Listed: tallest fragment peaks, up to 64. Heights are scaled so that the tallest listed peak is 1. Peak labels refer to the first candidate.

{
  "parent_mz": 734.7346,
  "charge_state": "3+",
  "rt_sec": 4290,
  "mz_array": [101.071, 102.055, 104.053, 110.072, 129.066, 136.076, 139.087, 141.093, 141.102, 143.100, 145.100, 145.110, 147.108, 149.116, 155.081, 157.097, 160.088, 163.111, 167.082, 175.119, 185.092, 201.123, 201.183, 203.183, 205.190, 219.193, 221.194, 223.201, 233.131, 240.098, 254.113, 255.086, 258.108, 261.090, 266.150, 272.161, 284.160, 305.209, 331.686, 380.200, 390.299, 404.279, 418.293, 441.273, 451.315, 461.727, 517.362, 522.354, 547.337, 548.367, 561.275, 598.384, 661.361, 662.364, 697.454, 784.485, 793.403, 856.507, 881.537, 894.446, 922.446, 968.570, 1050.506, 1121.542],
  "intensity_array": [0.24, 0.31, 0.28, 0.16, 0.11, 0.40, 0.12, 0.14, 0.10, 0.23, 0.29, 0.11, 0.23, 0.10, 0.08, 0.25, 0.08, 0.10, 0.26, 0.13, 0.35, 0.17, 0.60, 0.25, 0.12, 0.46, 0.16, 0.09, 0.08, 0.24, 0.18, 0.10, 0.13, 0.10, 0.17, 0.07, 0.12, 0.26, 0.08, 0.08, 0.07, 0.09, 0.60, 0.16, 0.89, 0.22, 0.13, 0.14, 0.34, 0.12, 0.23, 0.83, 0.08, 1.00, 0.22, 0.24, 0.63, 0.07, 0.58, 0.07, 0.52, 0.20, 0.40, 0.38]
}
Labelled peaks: 101.071 immonium Q, 102.055 immonium E, 104.053 immonium M, 157.097 internal SP-CO, 167.082 internal SP-H2O, 185.092 internal SP, 201.123 internal LS, 240.098 internal EQ-H2O, 258.108 internal EQ, 261.090 internal ME, 266.150 internal PSV-H2O, 272.161 internal ALS, 284.160 internal PSV, 305.209 tag ion, 390.299 a1, 418.293 b1, 441.273 y5 2+, 451.315 y1, 547.337 b2, 598.384 y2, 662.364 b3, 697.454 y3, 784.485 y4, 793.403 b4, 881.537 y5, 894.446 a5, 922.446 b5, 968.570 y6, 1050.506 b6, 1121.542 b7
Top candidate: (itraq8)-LEDMEQALSPSVFK(itraq8) - 99%
Modified residues: an iTRAQ 8-plex tag on the N-terminus and an iTRAQ 8-plex tag on K14; Matched intensity: 64%; Order not fixed by the main ion series: none

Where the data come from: The sample was taken from Homo sapiens. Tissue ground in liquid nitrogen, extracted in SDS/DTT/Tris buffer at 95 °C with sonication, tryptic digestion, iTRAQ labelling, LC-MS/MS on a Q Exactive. The sample: material: uterosacral ligament connective tissue. The protease used was trypsin. Note that the instrument was Q Exactive.